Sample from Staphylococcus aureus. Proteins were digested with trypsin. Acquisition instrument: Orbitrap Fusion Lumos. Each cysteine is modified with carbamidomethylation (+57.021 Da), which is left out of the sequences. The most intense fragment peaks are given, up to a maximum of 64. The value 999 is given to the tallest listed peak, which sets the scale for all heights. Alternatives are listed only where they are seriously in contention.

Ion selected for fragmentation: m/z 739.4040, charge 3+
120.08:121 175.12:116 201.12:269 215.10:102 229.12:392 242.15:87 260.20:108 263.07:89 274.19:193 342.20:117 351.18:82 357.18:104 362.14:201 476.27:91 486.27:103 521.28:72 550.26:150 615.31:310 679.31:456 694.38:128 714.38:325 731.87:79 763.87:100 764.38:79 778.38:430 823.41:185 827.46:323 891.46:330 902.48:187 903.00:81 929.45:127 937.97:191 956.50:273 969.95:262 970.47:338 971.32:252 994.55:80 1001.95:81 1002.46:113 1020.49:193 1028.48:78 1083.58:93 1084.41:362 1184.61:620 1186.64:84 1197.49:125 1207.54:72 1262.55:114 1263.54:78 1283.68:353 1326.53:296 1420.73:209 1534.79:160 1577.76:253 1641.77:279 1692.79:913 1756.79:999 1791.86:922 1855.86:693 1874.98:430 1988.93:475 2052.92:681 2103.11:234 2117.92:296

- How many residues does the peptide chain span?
  Number of residues: 20.

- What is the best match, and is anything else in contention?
  IDLAGIVNHVTLFEFASELK
Conf.: very high, 99%

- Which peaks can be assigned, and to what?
  F immonium = 120.08, a2+ = 201.12, b2+ = 229.12, LAG internal = 242.15, y2+ = 260.20, b3+ = 342.20, VNH internal = 351.18, DLAG internal = 357.18, y4+ = 476.27, y6+ = 694.38, y7+ = 823.41, y16++ = 902.48, y18++ = 994.55, y10+ = 1184.61, y11+ = 1283.68, y12+ = 1420.73, y13+ = 1534.79, y17+ = 1874.98, y19+ = 2103.11